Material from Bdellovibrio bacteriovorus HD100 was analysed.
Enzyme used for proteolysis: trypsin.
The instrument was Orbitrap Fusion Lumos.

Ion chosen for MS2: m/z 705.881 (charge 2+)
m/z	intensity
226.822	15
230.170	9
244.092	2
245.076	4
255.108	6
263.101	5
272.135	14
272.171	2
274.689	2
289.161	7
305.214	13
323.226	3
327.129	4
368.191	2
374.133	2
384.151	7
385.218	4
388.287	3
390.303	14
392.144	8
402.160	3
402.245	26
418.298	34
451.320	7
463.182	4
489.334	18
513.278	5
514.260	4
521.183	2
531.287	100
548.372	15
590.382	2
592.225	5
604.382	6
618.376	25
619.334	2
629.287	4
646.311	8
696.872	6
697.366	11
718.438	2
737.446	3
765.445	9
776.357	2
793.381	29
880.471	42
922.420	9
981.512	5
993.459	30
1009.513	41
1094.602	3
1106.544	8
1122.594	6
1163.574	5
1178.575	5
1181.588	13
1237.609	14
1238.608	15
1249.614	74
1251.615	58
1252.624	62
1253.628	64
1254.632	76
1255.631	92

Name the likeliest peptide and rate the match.
[+304.2071]-LAEFDEINR
Match confidence: 0.99

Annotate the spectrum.
m/z 289.161: y2
m/z 402.245: y3
m/z 531.287: y4
m/z 646.311: y5
m/z 793.381: y6
m/z 922.420: y7
m/z 993.459: y8
m/z 418.298: b1
m/z 489.334: b2
m/z 618.376: b3
m/z 765.445: b4
m/z 880.471: b5
m/z 1009.513: b6
m/z 1122.594: b7
m/z 272.135: y2-NH3
m/z 385.218: y3-NH3
m/z 513.278: y4-H2O
m/z 514.260: y4-NH3
m/z 629.287: y5-NH3
m/z 776.357: y6-NH3
m/z 390.303: a1
m/z 590.382: a3
m/z 737.446: a4
m/z 981.512: a6
m/z 1094.602: a7
m/z 696.872: p-H2O^2+
m/z 697.366: p-NH3^2+
m/z 245.076: internal DE
m/z 263.101: internal FD
m/z 374.133: internal EFD-H2O
m/z 392.144: internal EFD
m/z 463.182: internal AEFD
m/z 521.183: internal EFDE
m/z 305.214: cleaved tag